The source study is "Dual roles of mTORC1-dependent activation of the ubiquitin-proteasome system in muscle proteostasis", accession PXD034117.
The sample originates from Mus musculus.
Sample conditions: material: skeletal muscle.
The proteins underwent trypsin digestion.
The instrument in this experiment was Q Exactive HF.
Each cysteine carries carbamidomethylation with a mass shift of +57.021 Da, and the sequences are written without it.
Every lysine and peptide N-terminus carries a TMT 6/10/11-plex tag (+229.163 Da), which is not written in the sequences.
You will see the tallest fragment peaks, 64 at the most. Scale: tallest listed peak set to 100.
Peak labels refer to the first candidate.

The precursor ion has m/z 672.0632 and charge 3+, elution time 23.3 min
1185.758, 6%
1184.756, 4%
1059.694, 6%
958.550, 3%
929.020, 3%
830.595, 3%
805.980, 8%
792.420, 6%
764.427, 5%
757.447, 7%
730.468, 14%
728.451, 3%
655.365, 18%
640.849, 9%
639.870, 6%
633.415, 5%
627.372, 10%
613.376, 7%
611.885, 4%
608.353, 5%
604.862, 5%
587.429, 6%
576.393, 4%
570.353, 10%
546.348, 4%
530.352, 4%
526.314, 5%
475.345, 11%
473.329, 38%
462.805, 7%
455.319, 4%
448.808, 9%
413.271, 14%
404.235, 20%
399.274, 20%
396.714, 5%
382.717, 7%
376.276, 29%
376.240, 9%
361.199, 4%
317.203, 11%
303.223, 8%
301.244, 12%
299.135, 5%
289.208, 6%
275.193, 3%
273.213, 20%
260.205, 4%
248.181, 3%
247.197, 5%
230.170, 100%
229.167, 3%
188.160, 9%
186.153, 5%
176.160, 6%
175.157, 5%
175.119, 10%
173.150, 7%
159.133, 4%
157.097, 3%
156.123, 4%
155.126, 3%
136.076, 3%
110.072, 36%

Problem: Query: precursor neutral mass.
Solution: From (m/z − 1.00728) × 3 we get 2013.168 Da.

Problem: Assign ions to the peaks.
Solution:
376.276,y1+
473.329,y2+
830.595,y3+
1059.694,y5+
530.352,y5++
611.885,y6++
757.447,y9++
805.980,y10++
317.203,b1+
404.235,b2+
655.365,b5+
792.420,b6+
396.714,b6++
455.319,y2-H2O+
289.208,a1+
376.240,a2+
764.427,a6+
110.072,H immonium
136.076,Y immonium
230.170,intact tag

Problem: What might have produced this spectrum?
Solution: SSPPGHYTQKPK (prob. 0.99)

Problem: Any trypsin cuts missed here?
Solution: None.

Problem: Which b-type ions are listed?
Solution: b1, b2, b5 and b6.